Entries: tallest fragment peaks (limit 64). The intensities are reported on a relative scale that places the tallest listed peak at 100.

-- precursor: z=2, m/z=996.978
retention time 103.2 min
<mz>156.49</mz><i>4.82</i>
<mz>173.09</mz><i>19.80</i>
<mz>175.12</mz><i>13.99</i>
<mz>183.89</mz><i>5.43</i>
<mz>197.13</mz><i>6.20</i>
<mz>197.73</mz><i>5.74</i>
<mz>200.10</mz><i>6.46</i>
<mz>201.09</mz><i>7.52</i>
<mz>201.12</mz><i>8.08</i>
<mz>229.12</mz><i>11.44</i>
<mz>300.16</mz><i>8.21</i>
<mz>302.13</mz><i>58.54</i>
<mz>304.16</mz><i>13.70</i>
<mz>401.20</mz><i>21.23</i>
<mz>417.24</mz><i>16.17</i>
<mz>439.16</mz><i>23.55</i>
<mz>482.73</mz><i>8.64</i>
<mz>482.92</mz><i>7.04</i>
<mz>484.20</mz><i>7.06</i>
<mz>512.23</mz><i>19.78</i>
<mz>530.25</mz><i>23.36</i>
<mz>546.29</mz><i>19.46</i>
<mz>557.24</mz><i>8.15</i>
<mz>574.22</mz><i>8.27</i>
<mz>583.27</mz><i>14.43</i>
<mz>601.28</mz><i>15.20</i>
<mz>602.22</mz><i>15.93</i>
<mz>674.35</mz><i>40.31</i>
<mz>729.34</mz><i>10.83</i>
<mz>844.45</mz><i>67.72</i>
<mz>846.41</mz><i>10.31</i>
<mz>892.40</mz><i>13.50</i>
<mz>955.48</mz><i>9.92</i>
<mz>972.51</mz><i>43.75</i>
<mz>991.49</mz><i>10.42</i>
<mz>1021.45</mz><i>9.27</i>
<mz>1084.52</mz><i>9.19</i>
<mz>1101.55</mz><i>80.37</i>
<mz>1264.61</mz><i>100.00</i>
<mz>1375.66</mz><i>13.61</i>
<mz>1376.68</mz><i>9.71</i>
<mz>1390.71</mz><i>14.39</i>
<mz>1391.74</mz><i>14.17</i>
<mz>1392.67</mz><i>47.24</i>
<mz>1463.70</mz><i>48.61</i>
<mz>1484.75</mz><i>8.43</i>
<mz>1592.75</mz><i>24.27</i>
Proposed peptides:
1. TAEVEAQYEQGIQELER | almost certain, 99%
Formula: C84H133N23O33 | Intensity explained: 84% | Order not fixed by the main ion series: T1-A2, G11-I12
What each peak is:
<mz>156.49</mz><i>4.82</i> (n/a)
<mz>173.09</mz><i>19.80</i> (b2)
<mz>175.12</mz><i>13.99</i> (y1)
<mz>183.89</mz><i>5.43</i> (n/a)
<mz>197.13</mz><i>6.20</i> (n/a)
<mz>197.73</mz><i>5.74</i> (n/a)
<mz>200.10</mz><i>6.46</i> (internal AQ)
<mz>201.09</mz><i>7.52</i> (internal AE)
<mz>201.12</mz><i>8.08</i> (internal EV-CO)
<mz>229.12</mz><i>11.44</i> (internal EV)
<mz>300.16</mz><i>8.21</i> (internal AEV)
<mz>302.13</mz><i>58.54</i> (b3)
<mz>304.16</mz><i>13.70</i> (y2)
<mz>401.20</mz><i>21.23</i> (b4)
<mz>417.24</mz><i>16.17</i> (y3)
<mz>439.16</mz><i>23.55</i> (n/a)
<mz>482.73</mz><i>8.64</i> (n/a)
<mz>482.92</mz><i>7.04</i> (n/a)
<mz>484.20</mz><i>7.06</i> (n/a)
<mz>512.23</mz><i>19.78</i> (b5-H2O)
<mz>530.25</mz><i>23.36</i> (b5)
<mz>546.29</mz><i>19.46</i> (y4)
<mz>557.24</mz><i>8.15</i> (n/a)
<mz>574.22</mz><i>8.27</i> (n/a)
<mz>583.27</mz><i>14.43</i> (b6-H2O)
<mz>601.28</mz><i>15.20</i> (b6)
<mz>602.22</mz><i>15.93</i> (n/a)
<mz>674.35</mz><i>40.31</i> (y5)
<mz>729.34</mz><i>10.83</i> (b7)
<mz>844.45</mz><i>67.72</i> (y7)
<mz>846.41</mz><i>10.31</i> (y14²⁺)
<mz>892.40</mz><i>13.50</i> (b8)
<mz>955.48</mz><i>9.92</i> (y8-NH3)
<mz>972.51</mz><i>43.75</i> (y8)
<mz>991.49</mz><i>10.42</i> (n/a)
<mz>1021.45</mz><i>9.27</i> (b9)
<mz>1084.52</mz><i>9.19</i> (y9-NH3)
<mz>1101.55</mz><i>80.37</i> (y9)
<mz>1264.61</mz><i>100.00</i> (y10)
<mz>1375.66</mz><i>13.61</i> (y11-NH3)
<mz>1376.68</mz><i>9.71</i> (n/a)
<mz>1390.71</mz><i>14.39</i> (n/a)
<mz>1391.74</mz><i>14.17</i> (n/a)
<mz>1392.67</mz><i>47.24</i> (y11)
<mz>1463.70</mz><i>48.61</i> (y12)
<mz>1484.75</mz><i>8.43</i> (n/a)
<mz>1592.75</mz><i>24.27</i> (y13)

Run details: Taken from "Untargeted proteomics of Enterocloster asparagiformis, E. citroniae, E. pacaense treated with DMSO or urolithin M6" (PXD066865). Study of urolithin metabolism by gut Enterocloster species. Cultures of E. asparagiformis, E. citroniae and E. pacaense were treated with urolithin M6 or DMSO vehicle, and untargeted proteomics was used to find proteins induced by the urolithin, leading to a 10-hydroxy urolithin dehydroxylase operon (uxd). Experimental condition: material: cell lysate; treatment: vehicle (DMSO); time: 4 h. Digestion was done with trypsin. The spectra were recorded on Orbitrap Fusion.